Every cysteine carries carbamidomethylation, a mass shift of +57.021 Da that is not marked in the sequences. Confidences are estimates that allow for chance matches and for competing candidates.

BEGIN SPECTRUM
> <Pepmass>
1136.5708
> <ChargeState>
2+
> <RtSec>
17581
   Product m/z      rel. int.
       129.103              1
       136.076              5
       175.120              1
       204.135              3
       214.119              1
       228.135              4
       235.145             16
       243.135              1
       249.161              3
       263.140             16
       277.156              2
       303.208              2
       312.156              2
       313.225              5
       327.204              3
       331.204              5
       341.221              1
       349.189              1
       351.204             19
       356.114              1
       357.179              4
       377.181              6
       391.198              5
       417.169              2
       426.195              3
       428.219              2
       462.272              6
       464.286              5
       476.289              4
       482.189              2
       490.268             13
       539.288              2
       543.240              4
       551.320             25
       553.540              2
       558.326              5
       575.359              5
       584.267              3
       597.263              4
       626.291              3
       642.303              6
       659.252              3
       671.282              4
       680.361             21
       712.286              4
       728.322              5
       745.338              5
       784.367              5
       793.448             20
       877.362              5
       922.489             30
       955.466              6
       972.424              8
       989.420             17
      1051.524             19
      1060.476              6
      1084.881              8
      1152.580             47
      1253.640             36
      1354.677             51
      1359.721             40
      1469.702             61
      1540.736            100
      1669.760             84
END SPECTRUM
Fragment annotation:
- y2 +GK, 204.135
- y3 +F, 351.204
- y4 +I, 464.286
- y5 +S, 551.320
- y6 +E, 680.361
- y7 +L, 793.448
- y8 +E, 922.489
- y9 +E, 1051.524
- y10 +T, 1152.580
- y11 +T, 1253.640
- y12 +T, 1354.677
- y13 +D, 1469.702
- y14 +A, 1540.736
- b2 +VY, 263.140
- b5 +IGG, 490.268
- y1-H2O, 129.103
- a2, 235.145
- a5, 462.272
- int(IGG), 228.135
- int(IE), 243.135
- int(YI-CO), 249.161
- int(YI), 277.156
- int(IGGI), 341.221
- int(GGIE), 357.179
- int(YIGG), 391.198
- immonium Y, 136.076
Potential peptides: {"VYIGGIEADTTTEELESIFGK": "almost certain"}
Elemental formula: C101H158N22O37
Intensity explained: 65%

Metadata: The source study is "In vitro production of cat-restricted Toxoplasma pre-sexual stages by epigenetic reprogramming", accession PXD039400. Organisms in this study: Homo sapiens and Toxoplasma gondii RH. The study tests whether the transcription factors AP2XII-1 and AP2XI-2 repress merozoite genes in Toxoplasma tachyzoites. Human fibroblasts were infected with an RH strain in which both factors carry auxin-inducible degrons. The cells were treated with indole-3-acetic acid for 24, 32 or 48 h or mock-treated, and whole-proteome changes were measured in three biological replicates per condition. The protease used was trypsin. Run on Q Exactive HF.